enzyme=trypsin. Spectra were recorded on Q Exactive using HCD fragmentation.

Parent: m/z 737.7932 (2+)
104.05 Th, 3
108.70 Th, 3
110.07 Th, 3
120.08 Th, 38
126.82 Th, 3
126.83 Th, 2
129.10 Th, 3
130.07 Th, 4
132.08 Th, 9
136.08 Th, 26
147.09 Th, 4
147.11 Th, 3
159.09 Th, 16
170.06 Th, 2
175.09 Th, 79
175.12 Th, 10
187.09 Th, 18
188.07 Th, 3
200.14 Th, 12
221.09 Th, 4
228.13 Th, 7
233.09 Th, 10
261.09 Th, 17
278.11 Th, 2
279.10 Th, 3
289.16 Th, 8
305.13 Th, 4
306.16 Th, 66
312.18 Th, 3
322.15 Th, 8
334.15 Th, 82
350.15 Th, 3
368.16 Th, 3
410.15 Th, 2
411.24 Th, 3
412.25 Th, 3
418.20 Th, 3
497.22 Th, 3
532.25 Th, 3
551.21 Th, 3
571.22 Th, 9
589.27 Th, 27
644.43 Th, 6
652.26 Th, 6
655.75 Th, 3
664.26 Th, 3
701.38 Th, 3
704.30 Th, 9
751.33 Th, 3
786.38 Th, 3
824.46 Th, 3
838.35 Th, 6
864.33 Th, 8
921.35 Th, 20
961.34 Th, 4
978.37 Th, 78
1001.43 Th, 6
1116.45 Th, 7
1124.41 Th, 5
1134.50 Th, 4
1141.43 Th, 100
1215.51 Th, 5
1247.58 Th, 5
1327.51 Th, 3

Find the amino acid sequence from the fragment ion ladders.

Converting the precursor at m/z 737.7932 (2+) to neutral mass gives 1473.572 Da.

Stepping through the y ions from the C-terminus, beginning from water plus a proton (19.018):
y1 175.12: +156.10 = R
y2 289.16: +114.04 = N
y3 418.20: +129.04 = E
y4 532.25: +114.05 = N
y5 589.27: +57.02 = G
y6 704.30: +115.03 = D
y7 864.33: +160.03 = C(+57.02)
y8 921.35: +57.02 = G
y9 978.37: +57.02 = G
y10 1141.43: +163.06 = Y
y11 1327.51: +186.08 = W
From: last y ion; to: whole peptide (MH+); difference: 147.07 = F

The b-ion series, read from the N-terminus, with a start of 1.007 (one proton):
b2 334.15: +333.14 = a gap (could be F + W, in either order)
b3 497.22: +163.07 = Y

The spectrum matches FWYGGC(cam)DGNENR, whose calculated mass is 1473.573 Da.

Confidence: 99%
Peaks accounted for:
120.08	F immonium
136.08	Y immonium
159.09	W immonium
175.12	y1
221.09	int(YG)
278.11	int(YGG)
289.16	y2
306.16	a2
322.15	int(WY-28)
334.15	b2
350.15	int(WY)
418.20	y3
497.22	b3
532.25	y4
571.22	y10(2+)
589.27	y5
655.75	y11-17(2+)
664.26	y11(2+)
704.30	y6
864.33	y7
921.35	y8
961.34	y9-17
978.37	y9
1124.41	y10-17
1141.43	y10
1327.51	y11